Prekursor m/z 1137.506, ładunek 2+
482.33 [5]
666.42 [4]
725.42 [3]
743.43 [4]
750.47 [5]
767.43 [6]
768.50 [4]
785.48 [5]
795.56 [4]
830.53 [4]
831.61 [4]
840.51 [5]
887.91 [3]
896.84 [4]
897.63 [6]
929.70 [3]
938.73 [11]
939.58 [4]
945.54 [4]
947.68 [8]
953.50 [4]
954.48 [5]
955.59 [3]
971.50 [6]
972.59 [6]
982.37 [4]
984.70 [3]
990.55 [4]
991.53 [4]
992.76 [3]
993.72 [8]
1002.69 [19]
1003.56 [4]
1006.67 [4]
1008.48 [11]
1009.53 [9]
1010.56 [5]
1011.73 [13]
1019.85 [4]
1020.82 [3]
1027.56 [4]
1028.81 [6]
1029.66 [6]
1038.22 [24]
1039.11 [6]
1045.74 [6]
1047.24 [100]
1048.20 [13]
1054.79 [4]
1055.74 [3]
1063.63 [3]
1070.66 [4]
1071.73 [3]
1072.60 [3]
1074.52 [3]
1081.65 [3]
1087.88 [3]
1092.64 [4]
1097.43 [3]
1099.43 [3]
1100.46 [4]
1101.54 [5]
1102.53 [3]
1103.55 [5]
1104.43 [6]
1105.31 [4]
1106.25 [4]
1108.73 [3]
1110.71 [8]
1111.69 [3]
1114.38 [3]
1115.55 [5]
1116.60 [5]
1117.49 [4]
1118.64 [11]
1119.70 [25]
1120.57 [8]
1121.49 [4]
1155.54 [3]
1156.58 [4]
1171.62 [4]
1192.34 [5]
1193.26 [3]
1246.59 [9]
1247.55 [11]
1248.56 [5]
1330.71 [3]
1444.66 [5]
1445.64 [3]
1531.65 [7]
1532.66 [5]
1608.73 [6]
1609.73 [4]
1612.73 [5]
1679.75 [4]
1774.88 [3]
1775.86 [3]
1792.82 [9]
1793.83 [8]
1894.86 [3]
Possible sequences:
#1 NGGLGSSGLSN(deam)GTGSTMEALTQAY, probability 0.90
Modified residues: deamidation on N11; Formula: C92H148N26O39S; Cleavages seen: 11 of 23; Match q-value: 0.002
Peaks accounted for: 482.33 y4, 666.42 y6, 725.42 b9-H2O, 743.43 b9, 795.56 y7, 830.53 b10, 945.54 b11, 1002.69 b12, 1003.56 b12 isotope, 1027.56 y9, 1103.55 b13, 1114.38 y10, 1171.62 y11, 1247.55 b15, 1248.56 b15 isotope, 1330.71 b16-H2O, 1444.66 y14, 1445.64 y14 isotope, 1531.65 y15, 1532.66 y15 isotope, 1608.73 b18, 1609.73 b18 isotope, 1679.75 b19, 1774.88 b20-H2O, 1792.82 b20, 1793.83 b20 isotope

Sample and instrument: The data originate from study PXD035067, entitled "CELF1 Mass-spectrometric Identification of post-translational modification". The sample comes from Homo sapiens. Digestion: chymotrypsin. Run on Orbitrap Fusion Lumos, fragmented with CID. Low-resolution MS/MS; allow 0.5 m/z on fragment masses.